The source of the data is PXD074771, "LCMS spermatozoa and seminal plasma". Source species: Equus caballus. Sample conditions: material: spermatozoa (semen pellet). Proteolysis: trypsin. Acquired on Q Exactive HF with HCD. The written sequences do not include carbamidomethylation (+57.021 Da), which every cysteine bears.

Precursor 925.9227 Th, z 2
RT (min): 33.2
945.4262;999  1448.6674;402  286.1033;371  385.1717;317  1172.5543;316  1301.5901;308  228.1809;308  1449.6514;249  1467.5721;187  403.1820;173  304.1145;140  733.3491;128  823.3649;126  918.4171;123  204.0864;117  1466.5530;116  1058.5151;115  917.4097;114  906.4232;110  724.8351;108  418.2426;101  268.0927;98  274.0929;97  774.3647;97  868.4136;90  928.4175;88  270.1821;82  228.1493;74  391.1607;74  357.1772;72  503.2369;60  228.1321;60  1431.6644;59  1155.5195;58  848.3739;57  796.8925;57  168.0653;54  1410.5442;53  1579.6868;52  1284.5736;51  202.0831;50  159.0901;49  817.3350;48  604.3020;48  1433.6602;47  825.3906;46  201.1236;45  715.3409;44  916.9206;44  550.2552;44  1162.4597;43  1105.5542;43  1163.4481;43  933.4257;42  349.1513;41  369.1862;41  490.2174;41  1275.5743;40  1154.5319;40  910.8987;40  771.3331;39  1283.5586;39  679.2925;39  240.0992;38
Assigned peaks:
int. TV: 201.1236
int. NL: 228.1321
b3-H2O: 286.1033
b3: 304.1145
int. ENL: 357.1772
b4-H2O: 385.1717
int. FEN: 391.1607
b4: 403.1820
y3: 418.2426
b5: 550.2552
y5: 604.3020
b6: 679.2925
y6-H2O: 715.3409
y12 2+: 724.8351
y6: 733.3491
y13 2+: 774.3647
y7: 848.3739
y15 2+: 868.4136
b8: 906.4232
prec-H2O 2+: 916.9206
prec-NH3 2+: 917.4097
y8: 945.4262
y9: 1058.5151
y10-H2O: 1154.5319
y10-NH3: 1155.5195
y10: 1172.5543
y11-NH3: 1284.5736
y11: 1301.5901
y12: 1448.6674
Ranking:
1. DSTVFENLPDEADRDK [very strong, 99%]
Monoisotopic mass: 1849.8330 Da | Bonds covered: 11 of 15 | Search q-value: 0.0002 | From protein: Lactotransferrin (LTF, O77811) | Position in protein: 217-232